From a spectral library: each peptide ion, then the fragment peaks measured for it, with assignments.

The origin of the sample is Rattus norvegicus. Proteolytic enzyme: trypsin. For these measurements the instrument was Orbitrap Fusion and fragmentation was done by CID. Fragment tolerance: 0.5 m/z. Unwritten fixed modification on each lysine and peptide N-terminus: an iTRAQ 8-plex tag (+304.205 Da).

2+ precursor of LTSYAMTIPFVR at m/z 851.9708
249.1(18) 340.2(14) 346.2(16) 400.2(16) 418.3(60)(b1) 501.3(28)(b2-18 or y4-17)
507.2(23) 512.3(27) 513.3(56) 514.2(16) 518.3(60)(y4) 519.4(30)
588.4(18)(b3-18) 603.3(26) 606.5(15)(b3) 631.5(16)(y5) 634.3(29) 679.0(19)
679.4(31) 687.4(16) 689.5(14) 690.5(16) 694.4(13) 695.3(24)
717.4(16) 724.3(100) 732.4(22)(y6) 733.5(27) 747.6(15) 748.5(65)
749.4(22) 751.5(14)(b4-18) 769.5(14)(b4) 826.6(14) 833.1(16) 833.5(41)
834.2(55) 834.5(70) 835.5(52) 840.6(29)(b5) 841.4(15)(b5 13C) 843.0(51)(prec-18(2+))
843.5(54) 844.0(36) 863.6(25)(y7) 934.5(30)(y8) 935.6(21)(y8 13C) 971.5(19)(b6)
1054.6(14)(b7-18) 1097.6(16)(y9) 1098.6(18) 1106.7(15) 1167.6(42)(y10-17 or b8-18) 1168.7(21)
1184.7(30)(y10) 1185.7(57)(b8) 1186.6(27)(b8 13C) 1285.7(79)(y11) 1286.6(73)(y11 13C) 1287.0(25)
1287.7(38) 1398.8(65) 1399.9(75) 1400.8(38)
Probability: 99%

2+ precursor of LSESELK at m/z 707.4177
201.2(13) 219.2(27) 305.2(9) 323.2(91) 418.4(42)(b1) 451.4(20)(y1)
550.2(9) 564.5(19)(y2) 578.4(9) 591.3(8) 592.3(17) 603.3(13)
607.3(17) 616.3(8)(b3-18) 633.9(9) 634.4(20)(b3) 636.2(8) 641.0(9)
641.7(8) 642.4(8) 647.0(11) 648.0(10) 655.4(10) 655.9(8)
662.3(10) 663.0(8) 665.9(11) 666.7(16) 672.9(15) 682.1(11)
685.9(10) 687.3(16) 688.4(11) 689.4(44) 690.3(14) 691.2(11)
691.8(8) 692.3(14) 693.4(19)(y3) 693.9(9) 694.3(10) 695.6(9)
696.1(8) 697.7(21) 698.0(10) 698.4(55)(prec-18(2+)) 698.9(30) 699.4(20)
700.1(9) 727.5(9) 780.5(22)(y4) 850.5(20)(b5) 851.4(8)(b5 13C) 909.6(10)(y5)
963.5(19)(b6) 996.6(54)(y6) 997.5(16)(y6 13C) 1109.6(100) 1110.6(45) 1191.7(19)
1192.6(9) 1195.7(31) 1196.7(12) 1265.7(10)
Probability: 98%

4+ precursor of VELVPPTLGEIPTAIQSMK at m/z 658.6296
373.2(15) 373.8(7) 451.3(16)(y1) 483.2(4) 484.3(5) 496.4(4)
501.4(6) 522.4(5) 533.3(5)(b2) 554.4(9) 555.4(7) 568.4(7)
582.4(5)(y2) 590.4(5) 590.9(7) 593.3(4) 604.9(5) 606.8(6)
615.3(4) 623.7(11) 624.0(16) 624.4(10) 629.3(6) 629.7(68)
630.0(100) 630.4(57) 630.7(23) 631.0(7) 640.5(8) 641.2(6)
641.5(9) 641.9(4) 642.4(22) 643.5(4) 645.6(4) 646.4(19)(b3)
647.4(8)(b3 13C) 649.4(10) 649.9(19) 650.4(11) 651.0(4) 669.5(7)(y3)
678.7(6) 704.0(4) 704.3(10) 716.2(4) 726.9(4) 727.5(4)
740.0(6)(y11(2+)) 740.5(4) 744.4(5) 745.5(74)(b4) 746.5(27)(b4 13C) 747.4(8)
797.4(5)(y4) 833.5(4) 896.5(4) 935.0(5) 935.5(9) 944.1(36)(y15(2+))
944.6(47) 945.0(31) 945.6(13) 946.1(7)
Probability: 99%

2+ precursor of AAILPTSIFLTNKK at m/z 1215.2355
376.3(20)(b1) 447.4(34)(b2) 532.4(10)(a3) 560.4(64)(b3) 561.4(13)(b3 13C) 673.5(94)(b4)
674.3(17)(b4 13C) 674.7(12) 883.6(12)(y2) 997.7(10)(y3) 1010.6(17) 1027.8(12)(y13(2+))
1053.7(11)(b8-18) 1054.7(15) 1071.7(12)(b8) 1092.6(9) 1098.8(21)(y4) 1104.2(35)
1104.7(30) 1105.2(36) 1105.7(10) 1106.2(51) 1106.7(73) 1107.2(41)
1107.7(9) 1132.9(11) 1133.3(12) 1133.7(13) 1134.1(18) 1134.5(10)
1153.1(12) 1153.6(18) 1154.5(18) 1155.0(29) 1156.8(10) 1157.4(13)
1165.6(14) 1166.1(9) 1167.0(12) 1173.0(10) 1173.7(15) 1175.1(12)
1180.3(10) 1197.2(9) 1200.0(10) 1202.6(11) 1206.4(10)(prec-18(2+)) 1331.8(9)(b10)
1332.9(12) 1358.9(24)(y6) 1359.9(14)(y6 13C) 1456.1(10) 1456.6(9) 1457.9(10)
1458.5(9) 1538.9(12) 1539.8(9) 1559.1(9)(y8) 1757.1(100)(y10) 1758.1(98)(y10 13C)
1759.1(39) 1870.2(27)(y11) 1871.2(27)(y11 13C) 1872.0(12)
Probability: 99%